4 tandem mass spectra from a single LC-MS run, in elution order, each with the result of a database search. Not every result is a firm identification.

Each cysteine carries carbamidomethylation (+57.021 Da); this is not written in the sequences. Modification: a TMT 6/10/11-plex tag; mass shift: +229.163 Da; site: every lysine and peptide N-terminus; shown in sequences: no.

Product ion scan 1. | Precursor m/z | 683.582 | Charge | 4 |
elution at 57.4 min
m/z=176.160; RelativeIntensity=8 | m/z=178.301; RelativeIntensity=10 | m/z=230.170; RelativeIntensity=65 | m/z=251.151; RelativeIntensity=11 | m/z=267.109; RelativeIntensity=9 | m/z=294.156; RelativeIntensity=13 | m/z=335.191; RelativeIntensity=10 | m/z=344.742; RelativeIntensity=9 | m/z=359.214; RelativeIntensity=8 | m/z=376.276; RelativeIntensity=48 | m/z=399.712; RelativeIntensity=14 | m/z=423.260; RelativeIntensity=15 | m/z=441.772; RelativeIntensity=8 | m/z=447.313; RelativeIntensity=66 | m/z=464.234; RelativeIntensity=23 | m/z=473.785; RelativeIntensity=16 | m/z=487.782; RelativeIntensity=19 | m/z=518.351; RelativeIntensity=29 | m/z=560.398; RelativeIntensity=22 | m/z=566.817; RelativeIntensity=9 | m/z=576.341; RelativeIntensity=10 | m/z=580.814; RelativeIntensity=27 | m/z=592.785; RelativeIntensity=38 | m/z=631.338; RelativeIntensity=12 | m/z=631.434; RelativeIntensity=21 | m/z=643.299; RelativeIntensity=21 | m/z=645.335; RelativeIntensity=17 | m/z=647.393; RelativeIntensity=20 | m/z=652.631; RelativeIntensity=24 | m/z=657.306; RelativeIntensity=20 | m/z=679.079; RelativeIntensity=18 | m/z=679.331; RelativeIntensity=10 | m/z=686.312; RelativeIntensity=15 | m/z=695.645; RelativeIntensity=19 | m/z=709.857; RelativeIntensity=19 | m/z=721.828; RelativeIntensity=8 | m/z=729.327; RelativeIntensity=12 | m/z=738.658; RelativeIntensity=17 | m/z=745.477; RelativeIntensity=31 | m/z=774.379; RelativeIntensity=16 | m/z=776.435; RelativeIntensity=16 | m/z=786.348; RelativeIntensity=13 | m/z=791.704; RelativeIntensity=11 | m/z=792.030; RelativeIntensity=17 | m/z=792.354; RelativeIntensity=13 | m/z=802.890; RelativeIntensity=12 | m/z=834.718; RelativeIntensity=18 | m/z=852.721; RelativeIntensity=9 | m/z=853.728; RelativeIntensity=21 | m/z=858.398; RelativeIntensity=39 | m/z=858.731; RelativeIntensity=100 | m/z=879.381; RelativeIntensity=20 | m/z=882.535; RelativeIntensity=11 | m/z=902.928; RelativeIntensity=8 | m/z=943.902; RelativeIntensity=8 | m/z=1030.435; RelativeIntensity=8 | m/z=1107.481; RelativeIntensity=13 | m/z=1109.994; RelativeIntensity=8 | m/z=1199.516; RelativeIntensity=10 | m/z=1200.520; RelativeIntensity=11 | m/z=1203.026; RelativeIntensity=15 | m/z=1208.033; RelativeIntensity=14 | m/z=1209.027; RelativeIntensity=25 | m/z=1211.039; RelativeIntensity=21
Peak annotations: 447.313 = y2; 230.170 = intact tag; 376.276 = y1; 592.785 = y9 2+; 518.351 = y3; 580.814 = b6 2+; 464.234 = y6 2+; 647.393 = y4; 657.306 = y10 2+; 879.381 = y14 2+; 487.782 = b4 2+; 709.857 = b8 2+; 679.079 = parent-H2O 4+; 645.335 = b7 2+; 776.435 = y5; 774.379 = b9 2+; 423.260 = b3 2+; 786.348 = y12 2+; 1107.481 = b15 2+; 802.890 = b10 2+; 791.704 = y17 3+; 679.331 = parent-NH3 4+; 359.214 = b1; 721.828 = y11 2+; 902.928 = b12 2+; 943.902 = y15 2+
ID: EKEEGEEEEGAEEEEAAK with a sodium ion in place of a proton (+21.982 Da) (unlocalised)
Estimated probability: 0.90
Source protein: Neurofilament light polypeptide (Nefl, P08551) | Observed mass: 2730.299 Da

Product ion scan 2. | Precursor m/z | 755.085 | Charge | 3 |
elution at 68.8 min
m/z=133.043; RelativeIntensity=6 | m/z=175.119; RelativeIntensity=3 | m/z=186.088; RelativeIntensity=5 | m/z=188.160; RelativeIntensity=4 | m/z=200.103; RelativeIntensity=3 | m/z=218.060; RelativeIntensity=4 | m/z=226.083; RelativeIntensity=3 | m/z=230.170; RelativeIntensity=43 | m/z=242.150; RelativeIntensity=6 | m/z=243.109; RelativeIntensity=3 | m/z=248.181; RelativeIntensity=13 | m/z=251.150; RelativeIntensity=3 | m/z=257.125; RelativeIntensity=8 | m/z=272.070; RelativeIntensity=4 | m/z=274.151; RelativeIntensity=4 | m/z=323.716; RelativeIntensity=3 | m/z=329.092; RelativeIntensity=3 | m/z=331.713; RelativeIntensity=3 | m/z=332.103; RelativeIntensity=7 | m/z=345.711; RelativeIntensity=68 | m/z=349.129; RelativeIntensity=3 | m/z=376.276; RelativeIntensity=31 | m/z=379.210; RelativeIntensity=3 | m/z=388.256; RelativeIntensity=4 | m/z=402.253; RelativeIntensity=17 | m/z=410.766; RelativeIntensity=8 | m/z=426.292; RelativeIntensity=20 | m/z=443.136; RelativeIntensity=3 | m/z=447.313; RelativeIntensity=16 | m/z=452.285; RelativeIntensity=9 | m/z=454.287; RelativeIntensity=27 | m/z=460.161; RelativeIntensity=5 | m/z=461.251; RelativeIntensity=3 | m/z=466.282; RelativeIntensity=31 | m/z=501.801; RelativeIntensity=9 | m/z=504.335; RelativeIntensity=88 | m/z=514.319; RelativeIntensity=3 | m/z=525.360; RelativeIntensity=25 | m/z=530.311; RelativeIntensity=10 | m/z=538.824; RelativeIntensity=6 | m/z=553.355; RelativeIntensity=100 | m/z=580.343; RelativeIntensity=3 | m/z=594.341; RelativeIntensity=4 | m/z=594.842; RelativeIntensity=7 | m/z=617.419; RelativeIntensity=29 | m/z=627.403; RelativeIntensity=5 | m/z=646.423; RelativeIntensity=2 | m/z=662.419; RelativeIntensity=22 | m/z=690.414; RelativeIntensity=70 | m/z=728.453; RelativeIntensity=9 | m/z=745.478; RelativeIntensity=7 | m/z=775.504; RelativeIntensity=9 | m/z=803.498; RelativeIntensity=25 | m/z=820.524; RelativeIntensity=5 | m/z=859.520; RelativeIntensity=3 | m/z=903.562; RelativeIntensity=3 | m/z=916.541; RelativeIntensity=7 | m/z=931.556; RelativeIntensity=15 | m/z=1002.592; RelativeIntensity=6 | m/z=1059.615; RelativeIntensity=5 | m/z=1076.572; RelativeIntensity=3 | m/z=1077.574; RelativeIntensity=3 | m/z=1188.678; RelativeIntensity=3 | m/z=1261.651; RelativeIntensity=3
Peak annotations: 553.355 = b3; 504.335 = y3; 690.414 = b4; 345.711 = b4 2+; 230.170 = intact tag; 466.282 = b6 2+; 376.276 = y1; 617.419 = y4; 454.287 = b2; 525.360 = a3; 803.498 = b5; 662.419 = a4; 426.292 = a2; 402.253 = b5 2+; 447.313 = y2; 931.556 = b6; 530.311 = b8 2+; 501.801 = b7 2+; 728.453 = y5-NH3; 775.504 = a5; 257.125 = int. QAG; 916.541 = y7; 332.103 = int. CGN; 745.478 = y5; 242.150 = int. IQ; 1002.592 = b7; 133.043 = imm C(cam); 186.088 = int. GQ; 460.161 = int. QCGN; 1059.615 = b8; 594.341 = b9 2+; 218.060 = int. CG; 1077.574 = y8 iso1; 859.520 = y6; 1076.572 = y8; 243.109 = int. NQ; 903.562 = a6; 200.103 = int. QA; 379.210 = int. HIQ; 251.150 = int. HI; 1261.651 = y10
ID: E[-18.0106]IVHIQAGQCGNQIGAK
Estimated probability: 0.45
Runners-up: E[-18.0106]IVHLQAGQCGNQIGAK 0.45
I/L variants: identical fragment masses.
Observed mass: 2262.233 Da

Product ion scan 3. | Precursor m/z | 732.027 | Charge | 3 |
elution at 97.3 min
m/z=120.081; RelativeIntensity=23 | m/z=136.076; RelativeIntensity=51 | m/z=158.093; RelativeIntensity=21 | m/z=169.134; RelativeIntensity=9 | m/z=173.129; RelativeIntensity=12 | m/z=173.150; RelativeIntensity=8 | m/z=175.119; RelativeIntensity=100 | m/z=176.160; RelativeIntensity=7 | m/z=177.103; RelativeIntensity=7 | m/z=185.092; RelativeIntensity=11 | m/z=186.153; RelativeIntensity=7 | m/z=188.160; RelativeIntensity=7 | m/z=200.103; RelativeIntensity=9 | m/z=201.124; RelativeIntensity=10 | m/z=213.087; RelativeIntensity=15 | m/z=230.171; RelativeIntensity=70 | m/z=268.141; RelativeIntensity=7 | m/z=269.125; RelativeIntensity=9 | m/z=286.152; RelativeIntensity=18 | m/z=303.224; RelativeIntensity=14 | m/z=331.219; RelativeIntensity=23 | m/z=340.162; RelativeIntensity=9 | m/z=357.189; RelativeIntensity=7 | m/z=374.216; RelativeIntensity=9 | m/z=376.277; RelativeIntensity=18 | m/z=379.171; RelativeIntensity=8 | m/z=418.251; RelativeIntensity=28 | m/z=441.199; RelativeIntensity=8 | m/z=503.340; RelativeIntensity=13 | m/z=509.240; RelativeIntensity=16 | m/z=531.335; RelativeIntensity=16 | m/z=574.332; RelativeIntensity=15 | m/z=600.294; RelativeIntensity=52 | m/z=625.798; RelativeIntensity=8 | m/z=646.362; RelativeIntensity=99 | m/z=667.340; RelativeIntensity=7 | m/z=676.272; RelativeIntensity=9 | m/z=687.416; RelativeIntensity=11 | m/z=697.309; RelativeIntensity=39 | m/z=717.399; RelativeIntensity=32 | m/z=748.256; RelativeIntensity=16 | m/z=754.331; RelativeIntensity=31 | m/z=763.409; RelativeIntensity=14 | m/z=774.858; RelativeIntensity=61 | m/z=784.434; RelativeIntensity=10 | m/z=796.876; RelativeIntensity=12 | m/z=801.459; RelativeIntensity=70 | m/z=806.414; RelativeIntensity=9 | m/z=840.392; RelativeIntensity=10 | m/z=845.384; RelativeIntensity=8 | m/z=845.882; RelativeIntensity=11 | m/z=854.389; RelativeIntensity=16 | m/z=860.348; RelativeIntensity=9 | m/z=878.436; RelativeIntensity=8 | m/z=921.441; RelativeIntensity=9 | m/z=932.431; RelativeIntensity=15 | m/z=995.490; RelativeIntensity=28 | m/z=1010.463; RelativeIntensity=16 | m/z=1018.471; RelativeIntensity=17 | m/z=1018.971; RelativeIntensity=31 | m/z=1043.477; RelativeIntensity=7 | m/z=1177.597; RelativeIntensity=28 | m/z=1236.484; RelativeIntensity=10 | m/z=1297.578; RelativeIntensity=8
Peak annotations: 175.119 = y1; 646.362 = b4; 230.171 = intact tag; 801.459 = y7; 774.858 = y13 2+; 136.076 = imm Y; 717.399 = b5; 418.251 = b2; 1177.597 = y10; 120.081 = imm F; 331.219 = b1; 158.093 = y1-NH3; 286.152 = y2-NH3; 531.335 = b3; 574.332 = y5; 932.431 = y16 2+; 303.224 = a1; 503.340 = a3; 173.129 = int. SI-CO; 687.416 = y6; 784.434 = y7-NH3; 201.124 = int. SI; 200.103 = int. AQ; 374.216 = y3; 1297.578 = y11-NH3; 357.189 = y3-NH3
ID: TSIDAYDNFDNISLAQR with a sodium ion in place of a proton (+21.982 Da) (unlocalised)
Estimated probability: 0.90
Observed mass: 2193.059 Da

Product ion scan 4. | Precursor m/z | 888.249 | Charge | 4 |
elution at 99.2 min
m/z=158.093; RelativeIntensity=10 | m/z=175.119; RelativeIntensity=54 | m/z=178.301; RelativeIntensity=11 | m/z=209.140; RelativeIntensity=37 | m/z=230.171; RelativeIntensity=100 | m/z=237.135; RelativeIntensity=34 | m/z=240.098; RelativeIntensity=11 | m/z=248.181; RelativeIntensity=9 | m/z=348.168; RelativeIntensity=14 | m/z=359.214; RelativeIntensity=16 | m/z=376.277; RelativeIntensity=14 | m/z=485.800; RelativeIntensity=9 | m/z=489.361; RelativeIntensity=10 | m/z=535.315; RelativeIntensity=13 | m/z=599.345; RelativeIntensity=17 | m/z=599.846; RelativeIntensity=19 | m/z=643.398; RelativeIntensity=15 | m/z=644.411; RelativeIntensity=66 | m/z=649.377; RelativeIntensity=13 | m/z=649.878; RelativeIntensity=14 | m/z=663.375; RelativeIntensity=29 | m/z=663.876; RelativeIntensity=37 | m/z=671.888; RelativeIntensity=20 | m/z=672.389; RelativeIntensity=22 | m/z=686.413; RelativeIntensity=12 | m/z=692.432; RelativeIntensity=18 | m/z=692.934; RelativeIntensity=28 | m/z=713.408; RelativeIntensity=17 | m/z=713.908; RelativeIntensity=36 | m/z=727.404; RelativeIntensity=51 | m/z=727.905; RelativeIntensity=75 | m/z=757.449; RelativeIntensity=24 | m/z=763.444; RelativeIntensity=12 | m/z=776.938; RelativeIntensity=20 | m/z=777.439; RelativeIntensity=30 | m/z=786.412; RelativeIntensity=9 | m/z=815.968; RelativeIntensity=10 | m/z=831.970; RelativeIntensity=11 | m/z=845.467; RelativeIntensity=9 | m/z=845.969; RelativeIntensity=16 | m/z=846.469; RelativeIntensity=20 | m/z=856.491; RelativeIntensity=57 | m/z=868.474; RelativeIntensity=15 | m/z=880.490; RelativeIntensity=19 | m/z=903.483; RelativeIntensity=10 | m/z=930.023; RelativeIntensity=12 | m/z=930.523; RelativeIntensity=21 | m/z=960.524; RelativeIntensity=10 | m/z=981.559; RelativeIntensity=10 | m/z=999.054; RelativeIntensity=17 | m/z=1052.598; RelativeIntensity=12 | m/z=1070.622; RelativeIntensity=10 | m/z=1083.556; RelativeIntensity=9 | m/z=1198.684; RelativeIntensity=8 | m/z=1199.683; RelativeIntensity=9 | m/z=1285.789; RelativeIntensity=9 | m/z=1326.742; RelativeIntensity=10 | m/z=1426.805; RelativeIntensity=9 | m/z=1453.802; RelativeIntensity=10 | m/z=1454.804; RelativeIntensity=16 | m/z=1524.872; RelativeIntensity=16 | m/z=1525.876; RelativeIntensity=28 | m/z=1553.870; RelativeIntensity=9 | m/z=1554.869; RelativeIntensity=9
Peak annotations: 230.171 = intact tag; 727.905 = b10 2+ iso1; 644.411 = y6; 856.491 = y8; 175.119 = y1; 727.404 = b10 2+; 663.876 = b9 2+ iso1; 777.439 = b11 2+ iso1; 663.375 = b9 2+; 692.934 = y11 2+ iso1; 757.449 = b4; 846.469 = b12 2+ iso2; 776.938 = b11 2+; 599.846 = b8 2+ iso1; 692.432 = y11 2+; 599.345 = b8 2+; 359.214 = b1; 845.969 = b12 2+ iso1; 1454.804 = b10 iso1; 643.398 = int. DVAK; 868.474 = b5-NH3; 535.315 = b7 2+; 1052.598 = b7-NH3; 158.093 = y1-NH3; 1453.802 = b10; 981.559 = b6-NH3; 845.467 = b12 2+
ID: ELREQLAQQQVHVEMDVAKPDLTAALR at M+3
Estimated probability: 0.90
Chemical formula: C148[13C]8H262N42[15N]2O47S | Intensity explained: 59% | Source protein: Glial fibrillary acidic protein (Gfap, P03995) | Observed mass: 3548.967 Da (M+3 peak) | Order not fixed by the main ion series: L2-E4, Q5-A7, V13-D16, V17-K19, P20-D21, L22-L26

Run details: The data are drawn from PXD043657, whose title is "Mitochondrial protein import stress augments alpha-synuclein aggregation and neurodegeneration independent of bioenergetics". Biological source: Mus musculus. Mouse model of Parkinson disease expressing A53T alpha-synuclein was compared with the same model carrying a mild mitochondrial protein import clogger (Ant1 mutant). Detergent-insoluble fractions of spinal cord were analysed by TMT proteomics to find co-aggregating mitochondrial proteins. The protease used was trypsin. Measured on Orbitrap Fusion Lumos.